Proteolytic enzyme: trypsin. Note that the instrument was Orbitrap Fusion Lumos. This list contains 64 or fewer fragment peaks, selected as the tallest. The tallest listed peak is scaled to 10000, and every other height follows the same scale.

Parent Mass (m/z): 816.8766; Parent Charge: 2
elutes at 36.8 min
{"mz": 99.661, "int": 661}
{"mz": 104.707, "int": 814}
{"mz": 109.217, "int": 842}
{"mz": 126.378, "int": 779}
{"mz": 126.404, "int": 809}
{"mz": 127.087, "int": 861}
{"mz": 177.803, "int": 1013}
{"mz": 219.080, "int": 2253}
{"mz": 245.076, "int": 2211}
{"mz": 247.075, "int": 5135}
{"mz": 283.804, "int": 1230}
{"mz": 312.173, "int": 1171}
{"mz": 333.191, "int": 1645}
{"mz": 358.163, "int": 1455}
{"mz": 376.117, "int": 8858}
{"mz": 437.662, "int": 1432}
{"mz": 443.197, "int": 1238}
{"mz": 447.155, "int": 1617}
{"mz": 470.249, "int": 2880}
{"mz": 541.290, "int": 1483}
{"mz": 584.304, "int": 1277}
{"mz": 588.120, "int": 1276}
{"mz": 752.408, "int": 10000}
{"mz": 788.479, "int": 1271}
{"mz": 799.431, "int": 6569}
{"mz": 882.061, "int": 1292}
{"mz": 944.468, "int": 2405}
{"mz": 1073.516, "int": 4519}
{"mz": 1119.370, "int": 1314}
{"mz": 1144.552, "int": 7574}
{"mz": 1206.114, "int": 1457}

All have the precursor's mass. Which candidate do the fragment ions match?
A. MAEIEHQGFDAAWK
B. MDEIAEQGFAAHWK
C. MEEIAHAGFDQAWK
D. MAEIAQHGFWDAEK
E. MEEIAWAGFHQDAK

B
Matched ions (b and y): 1 for A, 8 for B, 1 for C, 0 for D and 0 for E.

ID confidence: confident, 99%
Fragment matches: y(2) (333.191), y(3) (470.249), y(4) (541.290), y(8) (944.468), y(9) (1073.516), y(10) (1144.552), b(2) (247.075), b(3) (376.117), a(2) (219.080), internal DE (245.076), internal DEI (358.163)